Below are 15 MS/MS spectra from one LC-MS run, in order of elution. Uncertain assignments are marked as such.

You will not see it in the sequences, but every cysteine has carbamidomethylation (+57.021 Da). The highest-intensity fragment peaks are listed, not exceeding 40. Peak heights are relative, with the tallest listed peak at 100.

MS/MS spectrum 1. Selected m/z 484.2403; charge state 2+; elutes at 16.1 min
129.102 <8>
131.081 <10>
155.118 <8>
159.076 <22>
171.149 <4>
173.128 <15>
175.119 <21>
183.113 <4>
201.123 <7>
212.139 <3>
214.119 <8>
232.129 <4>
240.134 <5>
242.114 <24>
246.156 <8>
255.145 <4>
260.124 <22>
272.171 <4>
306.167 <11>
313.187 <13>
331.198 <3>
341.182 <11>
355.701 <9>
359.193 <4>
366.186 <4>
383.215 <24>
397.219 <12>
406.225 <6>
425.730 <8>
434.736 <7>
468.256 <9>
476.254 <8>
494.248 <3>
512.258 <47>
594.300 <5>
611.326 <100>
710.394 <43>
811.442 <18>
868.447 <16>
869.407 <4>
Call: VSDEDFKK (toss-up)
Explained peaks: y1-H2O = 129.10

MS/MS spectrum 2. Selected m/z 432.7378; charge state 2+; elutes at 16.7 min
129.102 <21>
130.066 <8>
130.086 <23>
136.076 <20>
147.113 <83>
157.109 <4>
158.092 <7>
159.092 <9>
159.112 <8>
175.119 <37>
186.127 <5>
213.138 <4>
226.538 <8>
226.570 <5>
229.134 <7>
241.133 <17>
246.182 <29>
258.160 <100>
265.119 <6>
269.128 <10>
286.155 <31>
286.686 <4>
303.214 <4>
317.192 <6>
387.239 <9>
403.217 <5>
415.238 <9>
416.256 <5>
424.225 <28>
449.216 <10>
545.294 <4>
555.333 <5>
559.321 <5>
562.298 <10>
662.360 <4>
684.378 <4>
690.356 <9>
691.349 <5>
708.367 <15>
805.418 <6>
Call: RYAIDAR (toss-up)
Explained peaks: immonium Y = 136.08, y1-H2O = 157.11, y1-NH3 = 158.09, y1 = 175.12, y2-NH3 = 229.13, p-NH3(2+) = 424.23, y5 = 545.29, a6 = 662.36, b6 = 690.36, y6-NH3 = 691.35, y6 = 708.37

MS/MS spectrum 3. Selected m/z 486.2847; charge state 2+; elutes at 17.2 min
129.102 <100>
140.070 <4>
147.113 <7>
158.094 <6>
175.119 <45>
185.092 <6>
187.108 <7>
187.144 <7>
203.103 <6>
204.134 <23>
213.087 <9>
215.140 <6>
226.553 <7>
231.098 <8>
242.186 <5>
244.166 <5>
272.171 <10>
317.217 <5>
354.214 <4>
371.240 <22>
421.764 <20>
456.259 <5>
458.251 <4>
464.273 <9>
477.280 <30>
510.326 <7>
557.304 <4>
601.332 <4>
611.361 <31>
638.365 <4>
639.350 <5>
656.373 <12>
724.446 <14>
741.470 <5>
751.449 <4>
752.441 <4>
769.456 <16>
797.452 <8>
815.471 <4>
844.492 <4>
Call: ETITRPVR (likely)
Explained peaks: y1-NH3 = 158.09, y1 = 175.12, int TI-CO = 187.14, a2 = 203.10, b2-H2O = 213.09, int TI = 215.14, b2 = 231.10, y3-NH3 = 354.21, y3 = 371.24, y7(2+) = 421.76, p-H2O(2+) = 477.28, b5 = 601.33, y5-NH3 = 611.36, y6-NH3 = 724.45, y6 = 741.47, a7 = 769.46, b7 = 797.45

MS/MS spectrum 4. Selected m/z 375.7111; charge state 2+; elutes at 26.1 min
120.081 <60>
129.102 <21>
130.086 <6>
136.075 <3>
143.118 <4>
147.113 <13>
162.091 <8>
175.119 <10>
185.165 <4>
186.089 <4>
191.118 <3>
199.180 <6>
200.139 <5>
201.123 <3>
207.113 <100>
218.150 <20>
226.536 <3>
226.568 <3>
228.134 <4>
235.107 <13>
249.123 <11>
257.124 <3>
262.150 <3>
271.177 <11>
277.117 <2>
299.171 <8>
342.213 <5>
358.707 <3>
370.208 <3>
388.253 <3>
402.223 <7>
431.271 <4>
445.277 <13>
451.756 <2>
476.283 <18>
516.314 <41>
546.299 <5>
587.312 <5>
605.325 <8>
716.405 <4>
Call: SFQLGAK (toss-up) / SQFLGAK (long shot)
These differ by one swap of neighbours.
Explained peaks (best match): immonium F = 120.08, y1-H2O = 129.10, y1-NH3 = 130.09, y1 = 147.11, y2-H2O = 200.14, y2-NH3 = 201.12, a2 = 207.11, y2 = 218.15, b2 = 235.11, int QLG = 299.17, int QLGA = 370.21, y4 = 388.25, y5 = 516.31

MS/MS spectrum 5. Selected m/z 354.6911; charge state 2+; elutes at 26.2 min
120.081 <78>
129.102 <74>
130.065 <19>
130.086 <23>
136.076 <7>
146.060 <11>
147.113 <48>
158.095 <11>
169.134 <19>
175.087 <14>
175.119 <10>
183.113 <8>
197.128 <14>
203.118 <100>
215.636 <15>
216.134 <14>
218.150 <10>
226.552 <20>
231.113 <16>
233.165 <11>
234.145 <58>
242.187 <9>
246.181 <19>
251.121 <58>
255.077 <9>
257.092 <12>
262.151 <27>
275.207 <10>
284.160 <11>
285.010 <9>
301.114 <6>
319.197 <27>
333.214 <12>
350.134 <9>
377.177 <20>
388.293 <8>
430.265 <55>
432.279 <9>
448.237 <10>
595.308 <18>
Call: unassigned

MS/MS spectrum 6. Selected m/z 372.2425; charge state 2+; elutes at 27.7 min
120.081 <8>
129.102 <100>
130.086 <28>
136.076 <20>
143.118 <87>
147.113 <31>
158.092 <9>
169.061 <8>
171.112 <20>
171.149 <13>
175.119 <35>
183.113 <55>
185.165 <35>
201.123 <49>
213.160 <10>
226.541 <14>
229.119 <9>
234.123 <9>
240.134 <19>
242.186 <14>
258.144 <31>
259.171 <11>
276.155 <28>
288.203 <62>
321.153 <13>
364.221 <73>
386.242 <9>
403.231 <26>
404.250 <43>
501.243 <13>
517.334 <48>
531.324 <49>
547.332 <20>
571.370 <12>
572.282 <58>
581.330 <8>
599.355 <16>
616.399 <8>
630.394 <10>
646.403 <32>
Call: LVASVVR (toss-up)
Explained peaks: y1-NH3 = 158.09, y1 = 175.12, a2 = 185.17, b2 = 213.16, y5 = 531.32, y6 = 630.39

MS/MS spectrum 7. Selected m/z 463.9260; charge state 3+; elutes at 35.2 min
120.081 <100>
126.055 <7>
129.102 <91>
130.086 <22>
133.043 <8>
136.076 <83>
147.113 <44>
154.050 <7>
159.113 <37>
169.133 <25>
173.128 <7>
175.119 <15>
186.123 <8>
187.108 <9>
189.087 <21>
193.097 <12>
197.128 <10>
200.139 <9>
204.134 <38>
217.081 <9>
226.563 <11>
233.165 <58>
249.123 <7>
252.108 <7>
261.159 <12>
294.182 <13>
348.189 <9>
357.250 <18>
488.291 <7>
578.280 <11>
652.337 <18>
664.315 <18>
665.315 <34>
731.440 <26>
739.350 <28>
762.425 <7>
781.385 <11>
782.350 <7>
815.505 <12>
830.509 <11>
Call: SETEKPVYVPLK (likely)
Explained peaks: y1-H2O = 129.10, y1-NH3 = 130.09, immonium Y = 136.08, y1 = 147.11, a2 = 189.09, b2 = 217.08, y3 = 357.25, y7 = 815.51

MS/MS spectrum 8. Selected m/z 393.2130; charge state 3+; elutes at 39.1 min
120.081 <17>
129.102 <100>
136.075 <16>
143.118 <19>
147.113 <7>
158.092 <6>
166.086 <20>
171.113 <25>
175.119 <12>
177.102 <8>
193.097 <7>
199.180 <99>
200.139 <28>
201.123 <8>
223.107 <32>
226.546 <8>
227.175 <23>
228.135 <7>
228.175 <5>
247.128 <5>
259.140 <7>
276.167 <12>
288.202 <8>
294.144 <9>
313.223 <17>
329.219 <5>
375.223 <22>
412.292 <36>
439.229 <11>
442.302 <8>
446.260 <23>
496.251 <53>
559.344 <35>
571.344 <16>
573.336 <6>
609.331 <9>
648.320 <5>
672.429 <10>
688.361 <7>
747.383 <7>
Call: ISKEIGM[+15.9949]DLR (likely)
Explained peaks: y1-NH3 = 158.09, y1 = 175.12, b2 = 201.12, y2 = 288.20, b3 = 329.22, b5 = 571.34
Probable second peptide in the scan: KTVLEIGYTR (3+, m/z 393.90): y2 = 276.17, y3 = 439.23, b4 = 442.30, y4 = 496.25, y5 = 609.33

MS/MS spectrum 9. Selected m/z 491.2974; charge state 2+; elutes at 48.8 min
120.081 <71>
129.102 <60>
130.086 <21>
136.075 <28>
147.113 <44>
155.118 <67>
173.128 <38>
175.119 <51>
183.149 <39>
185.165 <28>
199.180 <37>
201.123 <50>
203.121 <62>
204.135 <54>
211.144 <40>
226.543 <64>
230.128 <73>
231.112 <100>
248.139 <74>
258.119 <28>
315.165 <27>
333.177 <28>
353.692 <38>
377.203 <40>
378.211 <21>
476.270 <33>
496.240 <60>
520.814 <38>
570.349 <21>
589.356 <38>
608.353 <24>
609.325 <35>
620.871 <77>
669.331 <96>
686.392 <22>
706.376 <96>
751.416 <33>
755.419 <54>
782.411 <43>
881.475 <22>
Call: ILFFTGRK (likely)
Explained peaks: immonium F = 120.08, y1-H2O = 129.10, y1-NH3 = 130.09, y1 = 147.11, a2 = 199.18, y6(2+) = 378.21, y5 = 608.35, y6 = 755.42
Probable second peptide in the scan: NSRPVDLVIVTEK (3+, m/z 490.62): y3 = 377.20, y4 = 476.27, y5 = 589.36, b6 = 669.33, b7 = 782.41

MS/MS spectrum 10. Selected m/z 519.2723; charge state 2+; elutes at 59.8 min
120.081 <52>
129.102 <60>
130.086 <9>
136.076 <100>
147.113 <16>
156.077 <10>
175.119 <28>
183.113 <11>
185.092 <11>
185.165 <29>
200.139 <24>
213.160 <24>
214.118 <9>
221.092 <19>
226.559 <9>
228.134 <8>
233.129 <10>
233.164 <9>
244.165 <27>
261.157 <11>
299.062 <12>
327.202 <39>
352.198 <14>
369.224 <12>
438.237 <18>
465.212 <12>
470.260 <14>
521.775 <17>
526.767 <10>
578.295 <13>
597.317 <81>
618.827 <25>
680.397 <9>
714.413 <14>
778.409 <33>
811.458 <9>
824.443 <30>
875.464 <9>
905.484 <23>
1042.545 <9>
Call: no reliable match

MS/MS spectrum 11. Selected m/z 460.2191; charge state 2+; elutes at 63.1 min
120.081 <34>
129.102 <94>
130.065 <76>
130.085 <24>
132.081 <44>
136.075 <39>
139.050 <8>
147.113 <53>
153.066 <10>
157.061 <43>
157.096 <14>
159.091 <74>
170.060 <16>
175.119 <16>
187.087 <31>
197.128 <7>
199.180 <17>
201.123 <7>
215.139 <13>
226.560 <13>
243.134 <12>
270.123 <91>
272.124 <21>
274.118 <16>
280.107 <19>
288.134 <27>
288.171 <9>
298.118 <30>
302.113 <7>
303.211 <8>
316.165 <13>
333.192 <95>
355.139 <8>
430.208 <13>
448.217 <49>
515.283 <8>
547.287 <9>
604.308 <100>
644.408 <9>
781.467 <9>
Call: EWGVDWK (very likely)
Molecular formula: C44H58N10O12; Mass error: +0.1 ppm
Explained peaks: y1-H2O = 129.10, y1-NH3 = 130.09, y1 = 147.11, int GV = 157.10, immonium W = 159.09, int GVD = 272.12, int DW-CO = 274.12, a2 = 288.13, b2-H2O = 298.12, int DW = 302.11, y2-NH3 = 316.17, y2 = 333.19, b3-H2O = 355.14, y3-H2O = 430.21, y3 = 448.22, y4 = 547.29, y5 = 604.31

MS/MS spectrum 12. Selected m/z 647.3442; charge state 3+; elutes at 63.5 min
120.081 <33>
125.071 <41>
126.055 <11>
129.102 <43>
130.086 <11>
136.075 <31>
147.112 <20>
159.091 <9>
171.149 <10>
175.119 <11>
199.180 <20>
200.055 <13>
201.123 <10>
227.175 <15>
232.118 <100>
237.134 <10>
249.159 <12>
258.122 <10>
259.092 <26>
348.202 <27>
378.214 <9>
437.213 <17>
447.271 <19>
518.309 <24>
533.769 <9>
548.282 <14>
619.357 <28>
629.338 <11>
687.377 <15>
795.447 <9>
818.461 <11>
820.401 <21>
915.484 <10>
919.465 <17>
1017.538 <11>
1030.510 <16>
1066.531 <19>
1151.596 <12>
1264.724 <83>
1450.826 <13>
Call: unidentified

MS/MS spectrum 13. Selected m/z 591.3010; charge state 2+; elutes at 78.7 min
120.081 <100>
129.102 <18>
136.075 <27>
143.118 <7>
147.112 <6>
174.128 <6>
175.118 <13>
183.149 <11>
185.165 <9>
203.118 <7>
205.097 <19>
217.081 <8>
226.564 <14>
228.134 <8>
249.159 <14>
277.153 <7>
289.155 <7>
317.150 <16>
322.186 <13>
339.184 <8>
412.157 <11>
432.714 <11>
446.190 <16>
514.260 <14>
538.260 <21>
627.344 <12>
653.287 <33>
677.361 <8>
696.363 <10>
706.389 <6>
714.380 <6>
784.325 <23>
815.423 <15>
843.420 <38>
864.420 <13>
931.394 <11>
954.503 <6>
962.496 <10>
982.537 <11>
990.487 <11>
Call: no peptide assigned
Some peaks fit a peptide that may have been co-isolated: IRDEISEFMDSEFR (3+, m/z 591.94): y1 = 175.12, y2 = 322.19, b4 = 514.26, y4 = 538.26, b5 = 627.34, y5 = 653.29, b6 = 714.38, y6 = 784.33, b7 = 843.42, y7 = 931.39, b8 = 990.49

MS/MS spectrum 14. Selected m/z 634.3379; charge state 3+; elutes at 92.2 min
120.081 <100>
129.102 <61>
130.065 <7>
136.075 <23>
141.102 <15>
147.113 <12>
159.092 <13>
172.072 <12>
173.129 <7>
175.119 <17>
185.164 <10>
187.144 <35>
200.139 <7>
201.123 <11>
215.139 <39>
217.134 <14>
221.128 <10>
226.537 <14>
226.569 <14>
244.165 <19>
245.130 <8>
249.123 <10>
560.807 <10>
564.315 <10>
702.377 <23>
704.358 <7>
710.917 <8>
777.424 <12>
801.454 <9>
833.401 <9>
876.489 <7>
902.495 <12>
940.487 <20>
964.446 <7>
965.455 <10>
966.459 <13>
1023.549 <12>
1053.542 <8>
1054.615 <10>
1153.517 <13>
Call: VIEENGMIITVGEEVLR (likely)
Explained peaks: y1 = 175.12, a2 = 185.16, y6 = 702.38, y7 = 801.45, y8 = 902.50

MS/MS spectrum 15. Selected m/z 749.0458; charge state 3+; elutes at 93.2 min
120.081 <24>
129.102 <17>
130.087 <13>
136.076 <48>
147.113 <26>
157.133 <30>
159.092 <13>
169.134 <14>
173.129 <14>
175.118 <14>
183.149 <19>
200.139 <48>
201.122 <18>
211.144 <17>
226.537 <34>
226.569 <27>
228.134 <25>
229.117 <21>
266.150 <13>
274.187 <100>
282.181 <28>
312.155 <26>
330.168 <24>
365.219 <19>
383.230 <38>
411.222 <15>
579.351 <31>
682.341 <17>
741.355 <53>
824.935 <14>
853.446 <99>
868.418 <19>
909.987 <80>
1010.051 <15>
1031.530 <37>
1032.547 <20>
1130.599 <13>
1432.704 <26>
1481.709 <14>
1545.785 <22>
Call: NIEPVEGVNYVTNNLEEAIK (very likely)
Molecular formula: C98H157N25O35; Mass error: -5.3 ppm
Explained peaks: y1-H2O = 129.10, y1-NH3 = 130.09, immonium Y = 136.08, y1 = 147.11, a2 = 200.14, b2 = 228.13, b6 = 682.34, y9 = 1031.53, y10 = 1130.60, y14-H2O = 1545.79

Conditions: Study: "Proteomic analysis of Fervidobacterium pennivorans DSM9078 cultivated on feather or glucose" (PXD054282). This one is from Fervidobacterium pennivorans DSM 9078. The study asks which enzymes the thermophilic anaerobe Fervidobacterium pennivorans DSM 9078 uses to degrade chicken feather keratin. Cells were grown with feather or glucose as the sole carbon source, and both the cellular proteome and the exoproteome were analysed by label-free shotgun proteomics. The sample: strain: DSM 9078; genome: CP003260. Proteins were digested with trypsin. Instrument for these spectra: Orbitrap Exploris 480.